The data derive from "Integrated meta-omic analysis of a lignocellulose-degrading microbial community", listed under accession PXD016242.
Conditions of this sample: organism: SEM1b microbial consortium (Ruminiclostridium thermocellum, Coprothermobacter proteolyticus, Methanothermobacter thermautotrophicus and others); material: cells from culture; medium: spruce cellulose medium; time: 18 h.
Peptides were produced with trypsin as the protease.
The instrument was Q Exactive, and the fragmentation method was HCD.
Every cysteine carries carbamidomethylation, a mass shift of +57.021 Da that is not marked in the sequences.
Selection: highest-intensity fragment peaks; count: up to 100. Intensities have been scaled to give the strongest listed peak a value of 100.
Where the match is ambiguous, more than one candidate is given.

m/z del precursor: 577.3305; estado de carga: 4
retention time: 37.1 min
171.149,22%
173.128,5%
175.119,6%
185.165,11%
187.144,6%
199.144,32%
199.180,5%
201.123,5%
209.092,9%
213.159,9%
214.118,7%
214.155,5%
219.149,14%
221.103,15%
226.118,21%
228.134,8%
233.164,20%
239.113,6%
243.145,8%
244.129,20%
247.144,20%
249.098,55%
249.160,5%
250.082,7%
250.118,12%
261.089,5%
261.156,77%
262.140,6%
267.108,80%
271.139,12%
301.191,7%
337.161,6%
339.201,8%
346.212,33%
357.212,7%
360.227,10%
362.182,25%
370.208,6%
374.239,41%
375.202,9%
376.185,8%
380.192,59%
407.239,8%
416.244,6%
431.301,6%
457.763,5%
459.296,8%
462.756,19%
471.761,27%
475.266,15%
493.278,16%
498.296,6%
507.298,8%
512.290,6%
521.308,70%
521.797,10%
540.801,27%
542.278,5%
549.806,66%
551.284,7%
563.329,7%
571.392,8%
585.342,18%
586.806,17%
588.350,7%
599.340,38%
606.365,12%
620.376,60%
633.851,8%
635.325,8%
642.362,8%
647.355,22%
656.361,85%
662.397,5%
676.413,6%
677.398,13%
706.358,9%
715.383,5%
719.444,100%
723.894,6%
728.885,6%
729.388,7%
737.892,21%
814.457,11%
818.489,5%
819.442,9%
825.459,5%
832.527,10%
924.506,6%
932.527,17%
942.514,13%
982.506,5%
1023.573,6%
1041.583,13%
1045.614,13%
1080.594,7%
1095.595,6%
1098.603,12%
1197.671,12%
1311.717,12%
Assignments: 719.444 = y6, 656.361 = b12^2, 267.108 = b2, 261.156 = y2, 521.308 = y4, 549.806 = b10^2, 620.376 = y5, 380.192 = b3, 249.098 = b2-H2O, 374.239 = y3, 599.340 = b11^2, 346.212 = internal-VVF, 199.144 = internal-VV, 540.801 = b10-H2O^2, 471.761 = b8^2, 362.182 = b3-H2O, 171.149 = internal-VV-CO, 647.355 = b12-H2O^2, 737.892 = b13^2, 247.144 = b4^2, 244.129 = y2-NH3, 462.756 = b8-H2O^2, 493.278 = b4, 475.266 = b4-H2O, 1041.583 = b9, 677.398 = b6, 942.514 = b8, 1098.603 = b10, 606.365 = b5, 1311.717 = b12, 1197.671 = b11, 271.139 = internal-GVN, 185.165 = internal-IV-CO, 814.457 = b7, 360.227 = y6^2, 832.527 = y7, 213.159 = internal-IV, 375.202 = internal-FLN, 243.145 = y2-H2O, 228.134 = internal-QV, 339.201 = b6^2, 459.296 = internal-IVVF, 1080.594 = b19^2, 357.212 = y3-NH3, 729.388 = b13-H2O^2 isotope, 214.118 = internal-VN, 588.350 = b5-H2O, 498.296 = y8^2, 512.290 = b9-H2O^2, 1023.573 = b18^2, 370.208 = internal-VGVN, 924.506 = b8-H2O, 239.113 = a2, 728.885 = b13-H2O^2, 337.161 = internal-AHQ
Peptide call: EHILLAHQVGVNYIVVFLNK 99%
Formula: C109H172N28O27
Calculated monoisotopic mass: 2305.2947 Da
Mass error: -0.8 ppm
Bond coverage: 18 of 19
Protein: Elongation factor Tu (tuf, L7VVM9)
Protein positions: 120-139
Organism: Thermoclostridium stercorarium
Measured neutral mass: 2305.293 Da